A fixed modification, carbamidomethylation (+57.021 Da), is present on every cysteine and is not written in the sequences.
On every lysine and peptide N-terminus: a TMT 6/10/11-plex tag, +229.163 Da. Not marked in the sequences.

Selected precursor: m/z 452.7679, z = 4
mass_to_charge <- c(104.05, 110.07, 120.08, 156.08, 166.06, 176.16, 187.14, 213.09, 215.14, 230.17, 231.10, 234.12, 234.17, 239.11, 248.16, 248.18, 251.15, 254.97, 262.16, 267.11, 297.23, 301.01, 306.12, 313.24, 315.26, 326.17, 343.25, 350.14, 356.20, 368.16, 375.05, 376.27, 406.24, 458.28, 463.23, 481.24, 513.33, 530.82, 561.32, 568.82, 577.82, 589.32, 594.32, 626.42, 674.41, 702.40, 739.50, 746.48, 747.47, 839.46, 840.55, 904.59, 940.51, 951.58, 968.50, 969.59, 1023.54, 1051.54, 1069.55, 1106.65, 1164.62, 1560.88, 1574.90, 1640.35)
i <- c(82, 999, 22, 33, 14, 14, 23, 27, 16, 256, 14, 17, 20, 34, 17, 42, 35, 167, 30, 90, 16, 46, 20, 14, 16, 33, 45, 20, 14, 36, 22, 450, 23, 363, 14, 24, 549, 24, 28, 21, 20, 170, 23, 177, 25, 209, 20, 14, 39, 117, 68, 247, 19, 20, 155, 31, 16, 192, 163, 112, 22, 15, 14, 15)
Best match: LDMLHETILHK, 0.99
PTMs: only the fixed ones; Elemental formula: C76[13C]8H140N18[15N]2O21S; Precursor error: -0.4 ppm; Backbone bonds with an ion: 10 of 10; Protein match: Eukaryotic translation initiation factor 4 gamma 2 (NEMVEDRAFT_v1g218869, A7SX49); Position in protein: 204-214
Fragment ions: 110.07 imm H, 513.33 y2, 376.27 y1, 458.28 b2, 230.17 whole tag, 702.40 b4, 1051.54 b7-H2O, 626.42 y3, 589.32 b3, 1069.55 b7, 968.50 b6, 839.46 b5, 1106.65 y7, 267.11 int(HE), 104.05 imm M, 840.55 y5, 343.25 b1, 368.16 int(HET), 251.15 int(LH), 239.11 int(HE-CO), 969.59 y6, 561.32 a3, 213.09 int(ET-H2O), 674.41 a4, 481.24 int(LHET), 187.14 int(TI-CO), 1164.62 b8-H2O, 739.50 y4, 350.14 int(HET-H2O), 951.58 y6-H2O, 940.51 a6, 215.14 int(TI), 315.26 a1, 231.10 int(ET)

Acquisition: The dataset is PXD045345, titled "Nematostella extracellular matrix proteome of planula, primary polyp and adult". The sample was obtained from Nematostella vectensis. Recorded for this sample: material: decellularized mesoglea (extracellular matrix). Protease for the digest: trypsin. Which instrument? Q Exactive.